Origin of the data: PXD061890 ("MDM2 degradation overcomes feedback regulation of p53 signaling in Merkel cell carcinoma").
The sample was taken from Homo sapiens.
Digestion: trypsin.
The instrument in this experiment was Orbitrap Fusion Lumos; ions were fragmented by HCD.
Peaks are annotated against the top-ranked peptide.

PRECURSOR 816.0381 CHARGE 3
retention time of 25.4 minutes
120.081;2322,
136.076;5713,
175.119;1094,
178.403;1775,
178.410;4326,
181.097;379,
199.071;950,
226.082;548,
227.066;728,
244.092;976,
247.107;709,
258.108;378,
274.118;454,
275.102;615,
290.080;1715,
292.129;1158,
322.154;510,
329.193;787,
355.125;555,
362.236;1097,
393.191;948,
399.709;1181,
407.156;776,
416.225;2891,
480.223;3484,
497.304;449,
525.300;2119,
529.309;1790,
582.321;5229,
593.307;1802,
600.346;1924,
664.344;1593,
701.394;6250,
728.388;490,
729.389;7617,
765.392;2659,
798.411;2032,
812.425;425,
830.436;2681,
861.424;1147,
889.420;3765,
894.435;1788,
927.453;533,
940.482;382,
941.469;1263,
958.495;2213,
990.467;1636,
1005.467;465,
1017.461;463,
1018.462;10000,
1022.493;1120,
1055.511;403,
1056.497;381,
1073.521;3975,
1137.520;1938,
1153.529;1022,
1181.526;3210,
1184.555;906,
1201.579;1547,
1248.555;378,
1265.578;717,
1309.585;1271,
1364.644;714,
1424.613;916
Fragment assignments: 175.119 is y1 +R | 322.154 is y2 +M[Oxidation] | 393.191 is y3 +A | 480.223 is y4 +S | 593.307 is y5 +L | 664.344 is y6 +A | 765.392 is y7 +T | 894.435 is y8 +E | 1022.493 is y9 +Q | 1137.520 is y10 +D | 1265.578 is y11 +Q | 362.236 is b1 +[TMTpro]-G | 525.300 is b2 +Y | 582.321 is b3 +G | 729.389 is b4 +F | 889.420 is b5 +C[Carbamidomethyl] | 1018.462 is b6 +E | 1181.526 is b7 +Y | 1309.585 is b8 +Q | 1424.613 is b9 +D | 329.193 is y3-CH4SO | 416.225 is y4-CH4SO | 529.309 is y5-CH4SO | 600.346 is y6-CH4SO | 830.436 is y8-CH4SO | 958.495 is y9-CH4SO | 1005.467 is y9-NH3 | 1073.521 is y10-CH4SO | 1201.579 is y11-CH4SO | 1248.555 is y11-NH3 | 1364.644 is y12-CH4SO | 497.304 is a2 | 701.394 is a4 | 861.424 is a5 | 990.467 is a6 | 1153.529 is a7 | 244.092 is int QD | 258.108 is int QE | 290.080 is int C[Carbamidomethyl]E | 292.129 is int YQ | 407.156 is int YQD | 120.081 is imm(F) | 136.076 is imm(Y)
Best candidate: [TMTpro]-GYGFC[Carbamidomethyl]EYQDQETALSAM[Oxidation]R (0.99)
Mods: a TMTpro tag on the N-terminus, carbamidomethylation on C5 and oxidation on M17
Formula: C98[13C]7H157N25[15N]2O36S2
Precursor error: +0.9 ppm
Precursor neutral mass: 2445.092 Da
Stretches of unproven order: none